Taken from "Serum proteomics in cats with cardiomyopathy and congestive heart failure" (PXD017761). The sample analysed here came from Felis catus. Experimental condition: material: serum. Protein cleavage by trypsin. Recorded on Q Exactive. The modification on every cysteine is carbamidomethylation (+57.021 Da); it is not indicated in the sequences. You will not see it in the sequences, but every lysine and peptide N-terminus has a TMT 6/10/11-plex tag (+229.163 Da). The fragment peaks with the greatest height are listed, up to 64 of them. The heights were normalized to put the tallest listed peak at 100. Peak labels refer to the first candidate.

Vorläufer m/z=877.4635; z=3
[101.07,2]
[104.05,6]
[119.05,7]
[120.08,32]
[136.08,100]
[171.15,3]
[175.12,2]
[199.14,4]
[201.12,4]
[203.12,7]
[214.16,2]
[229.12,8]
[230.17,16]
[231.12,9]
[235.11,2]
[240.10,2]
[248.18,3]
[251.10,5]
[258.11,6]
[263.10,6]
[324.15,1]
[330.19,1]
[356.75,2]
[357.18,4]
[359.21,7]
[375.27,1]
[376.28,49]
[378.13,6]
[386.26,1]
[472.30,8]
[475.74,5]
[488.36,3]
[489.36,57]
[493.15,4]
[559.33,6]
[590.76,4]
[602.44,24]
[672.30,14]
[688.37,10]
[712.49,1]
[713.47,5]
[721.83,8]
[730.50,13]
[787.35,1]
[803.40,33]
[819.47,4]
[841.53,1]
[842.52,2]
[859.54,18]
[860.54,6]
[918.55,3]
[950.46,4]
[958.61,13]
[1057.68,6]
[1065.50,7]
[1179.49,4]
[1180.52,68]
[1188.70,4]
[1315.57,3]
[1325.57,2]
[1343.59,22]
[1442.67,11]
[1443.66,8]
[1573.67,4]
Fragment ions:
101.07: Imm-Q
104.05: Imm-M
120.08: Imm-F
136.08: Imm-Y
171.15: internal VV-CO
199.14: internal VV
201.12: internal LS
203.12: internal VM-CO
229.12: internal VE
230.17: whole tag
231.12: internal VM
235.11: internal DF-CO
240.10: internal EQ-H2O
258.11: internal EQ
263.10: internal DF
330.19: internal VMV
357.18: internal VEQ
359.21: b1
376.28: y1
378.13: internal DFD
472.30: b2
489.36: y2
559.33: b3
602.44: y3
688.37: b4
712.49: y4-H2O
713.47: y4-NH3
730.50: y4
803.40: b5
841.53: y5-H2O
842.52: y5-NH3
859.54: y5
950.46: b6
958.61: y6
1057.68: y7
1065.50: b7
1180.52: b8
1325.57: b9-H2O
1343.59: b9
1442.67: b10
Potential peptides:
#1 ELSEDFDDYVMVVEQIIK, probability 0.99
PTMs: only the fixed ones
Calculated mass: 2629.3603 Da
Backbone bonds with an ion: 17 of 17
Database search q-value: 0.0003